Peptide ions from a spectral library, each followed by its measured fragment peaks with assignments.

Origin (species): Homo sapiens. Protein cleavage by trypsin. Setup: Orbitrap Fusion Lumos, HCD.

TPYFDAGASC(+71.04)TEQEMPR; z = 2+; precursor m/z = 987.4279
171.1122 24 a2
175.1183 42 y1
178.2171 13
199.1072 23 b2
233.1280 20 int. PY-CO
261.1229 17 int. PY
272.1713 20 y2
283.1440 11
344.1618 13 b3-H2O
360.2232 10
362.1714 33 b3
382.2082 9
400.2188 11
403.2125 16 y3
408.1919 12 int. PYF
481.2456 9 a4
497.2678 10
509.2390 10 b4
523.2206 21 int. PYFD
554.2715 10
558.3014 11
571.2999 33
586.2999 13
624.2664 12 b5
660.3125 15 y5
890.4015 13 y7
936.9008 9 y16++
945.5151 12
957.5252 11
969.5286 53
970.5102 62
997.4388 22
1064.4473 27 y8
1151.4816 77 y9
1222.5232 32 y10
1279.5410 100 y11
1350.5760 72 y12
1465.6008 82 y13
1612.6698 59 y14
1775.7328 32 y15
Est. probability: 90%